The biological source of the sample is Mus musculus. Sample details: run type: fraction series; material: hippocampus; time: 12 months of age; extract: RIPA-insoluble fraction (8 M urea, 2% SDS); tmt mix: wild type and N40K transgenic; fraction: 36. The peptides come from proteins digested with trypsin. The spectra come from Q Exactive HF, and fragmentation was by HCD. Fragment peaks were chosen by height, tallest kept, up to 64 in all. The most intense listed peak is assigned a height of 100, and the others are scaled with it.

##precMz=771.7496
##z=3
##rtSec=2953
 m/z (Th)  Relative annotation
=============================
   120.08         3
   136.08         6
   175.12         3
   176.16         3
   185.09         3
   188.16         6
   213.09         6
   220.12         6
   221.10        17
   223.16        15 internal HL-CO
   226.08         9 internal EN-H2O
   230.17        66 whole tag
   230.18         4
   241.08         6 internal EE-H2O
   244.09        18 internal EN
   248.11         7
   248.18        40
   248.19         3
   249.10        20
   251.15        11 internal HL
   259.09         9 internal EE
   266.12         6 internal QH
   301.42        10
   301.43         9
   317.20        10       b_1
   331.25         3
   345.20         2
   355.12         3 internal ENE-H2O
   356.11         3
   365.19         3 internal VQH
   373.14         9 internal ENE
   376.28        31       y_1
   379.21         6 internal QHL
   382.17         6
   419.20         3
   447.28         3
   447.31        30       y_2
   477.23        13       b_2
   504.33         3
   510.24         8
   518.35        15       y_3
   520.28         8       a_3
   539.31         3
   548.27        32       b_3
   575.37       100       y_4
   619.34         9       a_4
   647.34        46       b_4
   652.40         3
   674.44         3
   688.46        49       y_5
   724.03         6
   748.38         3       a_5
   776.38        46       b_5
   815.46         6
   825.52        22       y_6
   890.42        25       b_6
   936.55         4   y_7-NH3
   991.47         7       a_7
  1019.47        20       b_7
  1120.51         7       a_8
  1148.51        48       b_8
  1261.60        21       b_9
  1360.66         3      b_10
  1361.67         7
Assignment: [TMT6plex]-SC[Carbamidomethyl]AVENEELVQHLGAAK[TMT6plex]
ID confidence: 0.99
PTMs: a TMT 6/10/11-plex tag on the N-terminus, carbamidomethylation on C2 and a TMT 6/10/11-plex tag on K17; Precursor mass error: +3.0 ppm; Matched intensity: 77%; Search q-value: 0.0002; Observed mass: 2312.227 Da; Order not fixed by the main ion series: none